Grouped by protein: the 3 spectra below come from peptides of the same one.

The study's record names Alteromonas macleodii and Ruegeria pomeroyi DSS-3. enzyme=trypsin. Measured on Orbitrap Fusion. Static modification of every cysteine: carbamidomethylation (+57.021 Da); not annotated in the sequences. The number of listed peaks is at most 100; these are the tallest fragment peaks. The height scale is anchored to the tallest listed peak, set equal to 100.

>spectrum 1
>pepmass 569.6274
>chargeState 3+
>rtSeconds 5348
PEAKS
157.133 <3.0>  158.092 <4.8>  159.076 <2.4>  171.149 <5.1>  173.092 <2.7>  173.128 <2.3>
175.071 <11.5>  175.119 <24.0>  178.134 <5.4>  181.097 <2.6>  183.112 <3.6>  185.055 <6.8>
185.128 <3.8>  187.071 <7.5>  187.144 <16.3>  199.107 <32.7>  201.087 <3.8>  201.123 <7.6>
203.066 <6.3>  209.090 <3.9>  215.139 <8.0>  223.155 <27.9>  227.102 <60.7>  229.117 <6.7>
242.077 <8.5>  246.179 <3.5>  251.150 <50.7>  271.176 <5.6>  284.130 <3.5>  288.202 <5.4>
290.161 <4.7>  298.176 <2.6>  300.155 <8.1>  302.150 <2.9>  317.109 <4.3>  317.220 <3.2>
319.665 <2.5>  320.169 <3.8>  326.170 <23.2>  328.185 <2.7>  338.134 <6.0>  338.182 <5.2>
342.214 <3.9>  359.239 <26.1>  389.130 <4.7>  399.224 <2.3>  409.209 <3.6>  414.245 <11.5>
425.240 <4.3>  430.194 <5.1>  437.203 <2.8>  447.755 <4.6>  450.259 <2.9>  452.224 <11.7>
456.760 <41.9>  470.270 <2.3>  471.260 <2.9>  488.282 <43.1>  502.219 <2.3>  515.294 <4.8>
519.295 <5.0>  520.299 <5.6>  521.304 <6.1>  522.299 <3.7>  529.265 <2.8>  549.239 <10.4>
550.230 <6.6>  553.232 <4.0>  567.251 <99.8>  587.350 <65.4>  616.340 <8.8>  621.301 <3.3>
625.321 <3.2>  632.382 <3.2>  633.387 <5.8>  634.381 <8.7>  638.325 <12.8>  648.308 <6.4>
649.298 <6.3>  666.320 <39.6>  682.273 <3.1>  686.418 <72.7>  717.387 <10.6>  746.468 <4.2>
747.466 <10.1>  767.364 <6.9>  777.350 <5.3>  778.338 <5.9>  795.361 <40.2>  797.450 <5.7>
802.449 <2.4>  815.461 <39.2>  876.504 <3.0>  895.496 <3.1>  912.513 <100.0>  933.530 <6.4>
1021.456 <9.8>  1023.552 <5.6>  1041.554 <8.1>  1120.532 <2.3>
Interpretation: HLSNDVEPEVVEALR
Posterior probability: 0.99
Peak identities: 157.133: internal AL-CO, 158.092: y1-NH3, 173.092: internal EA-CO, 173.128: internal LS-CO, 175.119: y1, 183.112: internal LS-H2O, 185.128: internal AL, 199.107: internal EP-CO, 201.087: internal EA, 201.123: internal LS, 209.090: internal EP-H2O, 223.155: a2, 227.102: internal EP, 229.117: internal VE, 251.150: b2, 271.176: y2-NH3, 284.130: b5++, 288.202: y2, 300.155: internal VEA, 317.109: internal SND, 320.169: b3-H2O, 326.170: internal VEP, 328.185: internal EVV, 338.182: b3, 342.214: y3-NH3, 359.239: y3, 399.224: internal VVEA, 425.240: internal PEVV, 430.194: internal LSND, 447.755: y8-H2O++, 452.224: b4, 456.760: y8++, 470.270: y4-H2O, 471.260: y4-NH3, 488.282: y4, 549.239: b5-H2O, 550.230: b5-NH3, 567.251: b5, 587.350: y5, 625.321: internal PEVVEA, 638.325: a6, 648.308: b6-H2O, 649.298: b6-NH3, 666.320: b6, 686.418: y6, 767.364: a7, 777.350: b7-H2O, 778.338: b7-NH3, 795.361: b7, 797.450: y7-H2O, 815.461: y7, 912.513: y8, 1021.456: b9, 1023.552: y9-H2O, 1041.554: y9, 1120.532: b10

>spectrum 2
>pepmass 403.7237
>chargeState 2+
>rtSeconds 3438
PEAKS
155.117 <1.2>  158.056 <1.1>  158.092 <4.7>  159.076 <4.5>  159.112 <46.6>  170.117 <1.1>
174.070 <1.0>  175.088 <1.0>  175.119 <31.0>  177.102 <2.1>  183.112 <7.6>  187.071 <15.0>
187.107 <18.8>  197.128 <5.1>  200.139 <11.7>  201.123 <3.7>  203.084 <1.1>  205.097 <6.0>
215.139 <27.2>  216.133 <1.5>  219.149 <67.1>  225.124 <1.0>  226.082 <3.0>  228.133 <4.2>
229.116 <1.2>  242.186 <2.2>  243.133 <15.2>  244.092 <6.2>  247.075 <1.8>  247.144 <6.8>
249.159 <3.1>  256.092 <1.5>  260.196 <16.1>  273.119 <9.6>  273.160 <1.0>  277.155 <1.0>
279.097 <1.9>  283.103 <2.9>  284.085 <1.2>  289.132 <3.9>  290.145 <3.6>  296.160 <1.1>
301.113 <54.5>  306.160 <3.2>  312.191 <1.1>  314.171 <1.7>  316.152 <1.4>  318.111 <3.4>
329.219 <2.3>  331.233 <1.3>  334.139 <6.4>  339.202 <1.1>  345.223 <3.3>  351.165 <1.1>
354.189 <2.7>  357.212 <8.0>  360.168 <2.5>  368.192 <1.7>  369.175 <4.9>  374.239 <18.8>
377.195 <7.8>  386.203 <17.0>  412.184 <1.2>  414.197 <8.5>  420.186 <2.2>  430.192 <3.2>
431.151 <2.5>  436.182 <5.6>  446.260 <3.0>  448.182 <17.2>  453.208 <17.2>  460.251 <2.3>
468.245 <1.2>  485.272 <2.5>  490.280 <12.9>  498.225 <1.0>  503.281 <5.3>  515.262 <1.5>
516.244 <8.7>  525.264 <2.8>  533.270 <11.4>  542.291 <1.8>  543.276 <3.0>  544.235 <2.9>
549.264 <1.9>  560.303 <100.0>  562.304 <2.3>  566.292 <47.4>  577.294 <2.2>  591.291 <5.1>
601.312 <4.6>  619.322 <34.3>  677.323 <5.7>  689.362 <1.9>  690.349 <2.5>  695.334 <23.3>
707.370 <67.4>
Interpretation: VFGENIK
Posterior probability: 0.99
Peak identities: 219.149: a2, 242.186: y2-H2O, 247.144: b2, 260.196: y2, 283.103: internal GEN-H2O, 301.113: internal GEN, 334.139: internal FGE, 354.189: y6++, 357.212: y3-NH3, 374.239: y3, 414.197: internal GENI, 448.182: internal FGEN, 485.272: y4-H2O, 503.281: y4, 542.291: y5-H2O, 543.276: y5-NH3, 560.303: y5, 689.362: y6-H2O, 690.349: y6-NH3, 707.370: y6

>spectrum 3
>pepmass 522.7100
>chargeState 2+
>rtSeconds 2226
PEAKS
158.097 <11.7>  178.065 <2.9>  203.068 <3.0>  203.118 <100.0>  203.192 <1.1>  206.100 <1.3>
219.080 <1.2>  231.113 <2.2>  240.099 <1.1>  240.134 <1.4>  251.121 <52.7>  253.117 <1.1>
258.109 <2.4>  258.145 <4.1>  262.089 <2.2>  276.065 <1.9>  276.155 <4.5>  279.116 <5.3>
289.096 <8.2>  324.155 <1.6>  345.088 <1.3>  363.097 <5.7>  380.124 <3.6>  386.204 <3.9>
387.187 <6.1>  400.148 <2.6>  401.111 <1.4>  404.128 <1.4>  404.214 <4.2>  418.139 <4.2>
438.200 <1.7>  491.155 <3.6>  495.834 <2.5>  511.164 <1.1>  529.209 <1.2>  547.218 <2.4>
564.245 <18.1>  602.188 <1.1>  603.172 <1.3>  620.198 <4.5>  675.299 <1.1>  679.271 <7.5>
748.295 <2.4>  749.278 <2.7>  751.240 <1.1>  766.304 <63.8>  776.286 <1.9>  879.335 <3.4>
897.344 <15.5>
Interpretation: FMSDCQEK
Posterior probability: 0.99
Peak identities: 203.068: internal SD, 219.080: internal MS, 240.099: internal QE-H2O, 251.121: a2, 258.109: internal QE, 258.145: y2-H2O, 276.065: internal DC, 276.155: y2, 279.116: b2, 289.096: internal CQ, 345.088: internal SDC-H2O, 363.097: internal SDC, 386.204: y3-H2O, 387.187: y3-NH3, 404.214: y3, 418.139: internal CQE, 491.155: internal SDCQ, 547.218: y4-NH3, 564.245: y4, 679.271: y5, 748.295: y6-H2O, 749.278: y6-NH3, 766.304: y6, 879.335: y7-H2O, 897.344: y7

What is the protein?
Oligoendopeptidase F (pepF, Q5LTK1, Ruegeria pomeroyi).

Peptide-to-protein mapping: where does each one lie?
FMSDCQEK (107-114), VFGENIK (230-236), HLSNDVEPEVVEALR (266-280).

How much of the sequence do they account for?
Coverage 5% (30/606 residues).